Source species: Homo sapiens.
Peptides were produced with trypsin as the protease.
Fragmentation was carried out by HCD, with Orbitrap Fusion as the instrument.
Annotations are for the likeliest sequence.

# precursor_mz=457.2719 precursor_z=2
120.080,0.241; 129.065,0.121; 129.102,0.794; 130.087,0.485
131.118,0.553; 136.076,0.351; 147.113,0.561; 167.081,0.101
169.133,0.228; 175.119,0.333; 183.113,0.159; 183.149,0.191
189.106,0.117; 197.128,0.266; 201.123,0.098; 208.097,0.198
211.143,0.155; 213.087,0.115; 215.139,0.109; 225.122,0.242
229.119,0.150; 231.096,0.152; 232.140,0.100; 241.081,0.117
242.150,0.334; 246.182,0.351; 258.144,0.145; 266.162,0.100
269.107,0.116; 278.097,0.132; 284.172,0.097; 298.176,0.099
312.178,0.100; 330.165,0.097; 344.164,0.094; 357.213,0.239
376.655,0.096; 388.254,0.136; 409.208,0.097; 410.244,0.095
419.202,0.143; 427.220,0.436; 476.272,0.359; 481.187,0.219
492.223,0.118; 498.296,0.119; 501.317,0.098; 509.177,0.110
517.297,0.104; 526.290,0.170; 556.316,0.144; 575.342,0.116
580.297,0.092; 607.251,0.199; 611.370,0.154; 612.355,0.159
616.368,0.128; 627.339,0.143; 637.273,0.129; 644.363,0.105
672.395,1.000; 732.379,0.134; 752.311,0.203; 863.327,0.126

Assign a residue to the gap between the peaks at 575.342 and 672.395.
For a gap of 97.053, the match is proline (P), with residue mass 97.053.

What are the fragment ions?
147.113 y1+, 246.182 y2+, 476.272 y4+, 575.342 y5+, 672.395 y6+, 242.150 b2+, 129.102 y1-H2O+, 130.087 y1-NH3+, 357.213 y3-H2O+, 225.122 b2-NH3+, 298.176 internal PVT, 330.165 internal VTE, 427.220 internal PVTE, 526.290 internal PVTEV

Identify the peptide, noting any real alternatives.
- LQPVTEVK: confident

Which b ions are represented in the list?
b2.

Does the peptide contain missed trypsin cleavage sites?
Missed sites: 0.

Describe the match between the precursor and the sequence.
With a calculated m/z of 457.2713, the error comes to +1.3 ppm.